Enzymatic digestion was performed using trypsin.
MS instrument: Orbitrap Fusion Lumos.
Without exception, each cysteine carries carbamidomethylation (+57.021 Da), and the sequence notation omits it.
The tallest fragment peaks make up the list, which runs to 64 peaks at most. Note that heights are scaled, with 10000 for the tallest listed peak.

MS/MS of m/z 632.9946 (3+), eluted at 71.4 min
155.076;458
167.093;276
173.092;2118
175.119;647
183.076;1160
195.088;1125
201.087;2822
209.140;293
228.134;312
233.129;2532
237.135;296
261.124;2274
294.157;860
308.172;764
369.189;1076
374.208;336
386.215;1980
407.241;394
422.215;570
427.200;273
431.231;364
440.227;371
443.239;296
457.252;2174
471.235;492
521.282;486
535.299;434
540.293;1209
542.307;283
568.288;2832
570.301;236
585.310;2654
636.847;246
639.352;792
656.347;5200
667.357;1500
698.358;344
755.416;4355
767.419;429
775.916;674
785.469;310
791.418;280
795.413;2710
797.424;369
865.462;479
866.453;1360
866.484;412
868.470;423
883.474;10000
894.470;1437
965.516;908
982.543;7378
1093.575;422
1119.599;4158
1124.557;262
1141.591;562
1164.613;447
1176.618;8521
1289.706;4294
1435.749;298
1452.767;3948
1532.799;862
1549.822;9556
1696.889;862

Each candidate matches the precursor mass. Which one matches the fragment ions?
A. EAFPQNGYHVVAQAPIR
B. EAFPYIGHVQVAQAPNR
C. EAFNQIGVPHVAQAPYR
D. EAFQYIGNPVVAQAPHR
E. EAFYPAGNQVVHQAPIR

B
Ion matches (b and y): 5 for A, 15 for B, 4 for C, 4 for D and 5 for E.

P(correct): 0.99
Matched peaks: internal GH-CO (167.093), a2 (173.092), y1 (175.119), b2-H2O (183.076), internal GH (195.088), b2 (201.087), internal HV-CO (209.140), internal VQ (228.134), internal PY-CO (233.129), internal HV (237.135), internal PY (261.124), internal GHV (294.157), internal IGH (308.172), y3-NH3 (369.189), internal PYI (374.208), y3 (386.215), internal IGHV (407.241), internal GHVQ (422.215), b4-H2O (427.200), internal PYIG (431.231), y4-NH3 (440.227), y4 (457.252), internal YIGH (471.235), y5-NH3 (568.288), y5 (585.310), y12-NH3++ (636.847), y6 (656.347), internal PYIGHV (667.357), y7 (755.416), y8-NH3 (866.453), y8 (883.474), y9-NH3 (965.516), y9 (982.543), y10 (1119.599), b10-H2O (1124.557), y11 (1176.618), y12 (1289.706), y13-NH3 (1435.749), y13 (1452.767), y14-NH3 (1532.799), y14 (1549.822), y15 (1696.889)